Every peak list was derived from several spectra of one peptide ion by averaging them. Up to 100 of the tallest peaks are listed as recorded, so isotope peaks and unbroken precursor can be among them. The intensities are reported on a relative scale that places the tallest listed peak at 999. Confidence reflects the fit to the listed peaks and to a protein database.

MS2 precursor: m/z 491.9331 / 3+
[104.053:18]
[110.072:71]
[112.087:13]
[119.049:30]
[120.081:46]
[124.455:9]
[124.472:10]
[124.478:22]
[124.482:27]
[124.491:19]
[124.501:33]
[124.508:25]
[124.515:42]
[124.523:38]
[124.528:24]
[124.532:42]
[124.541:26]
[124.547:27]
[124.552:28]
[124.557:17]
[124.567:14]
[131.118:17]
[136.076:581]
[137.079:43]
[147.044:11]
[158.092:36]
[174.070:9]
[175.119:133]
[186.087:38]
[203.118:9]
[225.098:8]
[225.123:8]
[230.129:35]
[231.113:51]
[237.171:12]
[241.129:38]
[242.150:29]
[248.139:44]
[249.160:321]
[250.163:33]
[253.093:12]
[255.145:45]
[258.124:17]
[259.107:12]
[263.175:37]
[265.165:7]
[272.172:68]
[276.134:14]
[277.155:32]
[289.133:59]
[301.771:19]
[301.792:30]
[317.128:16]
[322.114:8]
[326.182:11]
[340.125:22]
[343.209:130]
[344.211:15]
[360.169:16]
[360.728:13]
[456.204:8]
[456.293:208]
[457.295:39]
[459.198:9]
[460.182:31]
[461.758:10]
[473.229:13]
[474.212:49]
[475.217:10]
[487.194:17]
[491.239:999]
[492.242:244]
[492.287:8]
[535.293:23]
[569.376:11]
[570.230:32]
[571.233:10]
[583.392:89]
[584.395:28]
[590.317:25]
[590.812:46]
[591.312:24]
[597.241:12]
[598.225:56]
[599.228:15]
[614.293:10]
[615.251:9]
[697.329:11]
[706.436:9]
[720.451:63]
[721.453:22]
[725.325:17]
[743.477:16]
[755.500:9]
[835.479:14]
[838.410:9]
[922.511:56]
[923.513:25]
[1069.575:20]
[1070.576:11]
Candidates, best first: {"YIQFSDHI[Methyl]IAPR": "99%"}
Calculated mass: 1472.7776 Da | Matched intensity: 50% | Protein's organism: Escherichia coli | Residues whose order the peaks leave open: Y1-I2
Fragment assignments:
136.076	imm(Y)
249.160	a2
456.293	y4
175.119	y1
343.209	y3
583.392	y5
110.072	imm(H)
272.172	y2
720.451	y6
922.511	y8
120.081	imm(F)
590.812	y10-NH3^2+
255.145	y2-NH3
248.139	int QF-CO
137.079	imm(Y) M+1
457.295	y4 M+1
158.092	y1-NH3
250.163	a2 M+1
277.155	b2
242.150	int IQ
584.395	y5 M+1
590.317	y10-H2O^2+
923.513	y8 M+1
591.312	y10-NH3^2+ M+1
535.293	y9^2+
340.125	int SDH
721.453	y6 M+1
1069.575	y9
487.194	int FSDH
344.211	y3 M+1
835.479	y7
276.134	int QF
112.087	imm(R-NH3)
360.728	y6^2+
253.093	int DH
237.171	int HI[Methyl]-CO
326.182	y3-NH3
1070.576	y9 M+1
461.758	y8^2+
322.114	int SDH-H2O
225.098	int DH-CO
265.165	int HI[Methyl]

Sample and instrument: Sample: Escherichia coli. Peptide fragmentation: HCD.